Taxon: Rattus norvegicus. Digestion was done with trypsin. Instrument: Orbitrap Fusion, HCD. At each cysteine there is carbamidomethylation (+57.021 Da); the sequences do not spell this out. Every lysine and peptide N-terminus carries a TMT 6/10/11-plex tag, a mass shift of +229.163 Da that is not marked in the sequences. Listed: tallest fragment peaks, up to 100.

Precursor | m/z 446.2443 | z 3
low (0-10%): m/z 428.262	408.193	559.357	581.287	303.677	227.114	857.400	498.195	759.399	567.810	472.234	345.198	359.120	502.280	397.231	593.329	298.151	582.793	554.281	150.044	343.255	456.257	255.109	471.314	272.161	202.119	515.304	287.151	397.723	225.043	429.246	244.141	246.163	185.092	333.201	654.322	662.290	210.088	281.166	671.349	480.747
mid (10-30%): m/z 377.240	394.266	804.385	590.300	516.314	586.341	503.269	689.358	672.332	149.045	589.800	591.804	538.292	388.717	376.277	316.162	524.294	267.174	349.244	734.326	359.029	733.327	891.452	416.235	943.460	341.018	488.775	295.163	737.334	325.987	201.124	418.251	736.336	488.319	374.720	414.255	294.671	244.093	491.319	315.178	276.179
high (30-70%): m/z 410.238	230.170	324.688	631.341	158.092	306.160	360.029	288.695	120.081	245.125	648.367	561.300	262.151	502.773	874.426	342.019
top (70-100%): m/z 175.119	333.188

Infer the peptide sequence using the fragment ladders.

The uncharged mass of the precursor at m/z 446.2443 (3+) is 1335.711 Da.

The y ladder begins at 19.018 (water plus a proton) and is read from the C-terminus:
y1 175.119: +156.101 = R
y2 262.151: +87.032 = S
y3 333.188: +71.037 = A
y5 561.300: +228.112 = a gap that may be D + L/I, or E + V, or M + P (this step gives no order)
y6 689.358: +128.058 = Q
y7 804.385: +115.027 = D
Beyond the last y ion, up to the whole peptide (MH+): 532.33 = a gap that may be F + R, after taking off the terminal +229.16 (this step gives no order)

We read the b series from the N-terminus, starting from a proton (1.007):
b1 377.240: +376.233 = F with the terminal +229.16
b3 648.367: +271.127 = a gap that may be D + R (this step gives no order)
b5 891.452: +243.085 = a gap that may be D + Q, or E + N, or G + W (this step gives no order)

Between the cleavages of b 377.240 and y 804.385, by the precursor mass: 156.10 = R
Between the cleavages of b 891.452 and y 561.300, by the precursor mass: 115.03 = D
Between the cleavages of b 891.452 and y 333.188, by the precursor mass: 113.09 = L/I

Match = FRDQDLASR, mass (calc.) = 1335.710 Da. Telling L from I takes more than these masses.

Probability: 0.99
Peak assignments: 120.081 immonium F | 158.092 y1-NH3 | 175.119 y1 | 230.170 whole tag | 244.093 DQ internal | 244.141 y2-H2O | 245.125 y2-NH3 | 262.151 y2 | 267.174 b2 2+ | 272.161 LAS internal | 315.178 y3-H2O | 316.162 y3-NH3 | 324.688 b3 2+ | 333.188 y3 | 349.244 a1 | 359.120 DQD internal | 377.240 b1 | 388.717 b4 2+ | 428.262 y4-H2O | 429.246 y4-NH3 | 472.234 y8-NH3 2+ | 480.747 y8 2+ | 502.773 b6 2+ | 516.314 b2-NH3 | 538.292 b7 2+ | 561.300 y5 | 631.341 b3-NH3 | 648.367 b3 | 671.349 y6-H2O | 672.332 y6-NH3 | 689.358 y6 | 759.399 b4-NH3 | 804.385 y7 | 874.426 b5-NH3 | 891.452 b5 | 943.460 y8-NH3